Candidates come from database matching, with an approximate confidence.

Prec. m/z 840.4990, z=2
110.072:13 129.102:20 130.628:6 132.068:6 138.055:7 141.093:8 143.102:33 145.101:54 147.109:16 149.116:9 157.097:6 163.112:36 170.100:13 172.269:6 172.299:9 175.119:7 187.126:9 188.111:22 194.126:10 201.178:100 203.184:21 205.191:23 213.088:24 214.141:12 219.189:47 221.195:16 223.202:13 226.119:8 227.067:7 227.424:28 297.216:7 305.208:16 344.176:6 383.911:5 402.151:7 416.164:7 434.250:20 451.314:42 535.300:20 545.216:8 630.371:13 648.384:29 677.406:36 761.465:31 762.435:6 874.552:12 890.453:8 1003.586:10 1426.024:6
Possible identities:
1. [iTRAQ8plex]-ETLIIEPEK[iTRAQ8plex] (99%)
Elemental formula: C62[13C]14H130N16[15N]2O23 | Order taken from the database: P7-E8
Fragment assignments:
110.072 13 unassigned
129.102 20 unassigned
130.628 6 unassigned
132.068 6 unassigned
138.055 7 unassigned
141.093 8 unassigned
143.102 33 unassigned
145.101 54 unassigned
147.109 16 unassigned
149.116 9 unassigned
157.097 6 unassigned
163.112 36 unassigned
170.100 13 unassigned
172.269 6 unassigned
172.299 9 unassigned
175.119 7 unassigned
187.126 9 unassigned
188.111 22 unassigned
194.126 10 unassigned
201.178 100 unassigned
203.184 21 unassigned
205.191 23 unassigned
213.088 24 unassigned
214.141 12 unassigned
219.189 47 unassigned
221.195 16 unassigned
223.202 13 unassigned
226.119 8 unassigned
227.067 7 unassigned
227.424 28 unassigned
297.216 7 unassigned
305.208 16 cleaved tag
344.176 6 unassigned
383.911 5 unassigned
402.151 7 unassigned
416.164 7 unassigned
434.250 20 b1+
451.314 42 y1+
535.300 20 b2+
545.216 8 unassigned
630.371 13 b3-H2O+
648.384 29 b3+
677.406 36 y3+
761.465 31 b4+
762.435 6 unassigned
874.552 12 b5+
890.453 8 unassigned
1003.586 10 b6+
1426.024 6 unassigned

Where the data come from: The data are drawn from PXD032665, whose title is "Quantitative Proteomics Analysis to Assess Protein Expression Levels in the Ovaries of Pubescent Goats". Sample organism: Capra hircus. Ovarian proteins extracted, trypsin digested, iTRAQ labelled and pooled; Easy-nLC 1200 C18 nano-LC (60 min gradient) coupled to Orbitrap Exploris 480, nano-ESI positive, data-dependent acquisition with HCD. The sample: strain: Anhui white goat; material: ovary; itraq mix: prepubertal and pubertal ovaries. Digestion of the proteins employed trypsin.